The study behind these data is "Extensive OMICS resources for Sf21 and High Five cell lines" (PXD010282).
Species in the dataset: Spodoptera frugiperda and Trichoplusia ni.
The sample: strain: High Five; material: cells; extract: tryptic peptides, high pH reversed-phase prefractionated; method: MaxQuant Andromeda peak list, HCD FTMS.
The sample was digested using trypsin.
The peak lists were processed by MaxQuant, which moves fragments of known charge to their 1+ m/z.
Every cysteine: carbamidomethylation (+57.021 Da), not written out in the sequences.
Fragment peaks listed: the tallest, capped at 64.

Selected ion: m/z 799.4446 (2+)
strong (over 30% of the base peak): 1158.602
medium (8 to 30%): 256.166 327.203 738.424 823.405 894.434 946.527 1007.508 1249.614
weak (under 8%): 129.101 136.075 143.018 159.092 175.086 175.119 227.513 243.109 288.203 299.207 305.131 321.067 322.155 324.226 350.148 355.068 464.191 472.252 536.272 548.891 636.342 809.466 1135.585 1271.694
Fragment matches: 175.119 y1, 738.424 y7, 809.466 y8, 946.527 y9, 1158.602 y11, 1271.694 y12, 636.342 y12^2, 256.166 b3, 327.203 b4, 299.207 a4, 350.148 int. PDH
Rank 1: AALALPDHAPQLAGPR
Posterior probability: 0.90
Molecular formula: C71H116N22O20
Monoisotopic mass: 1596.8736 Da
Precursor error: +0.6 ppm
Matched intensity: 65%
Backbone bonds with an ion: 7 of 15
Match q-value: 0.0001
Protein's organism: Trichoplusia ni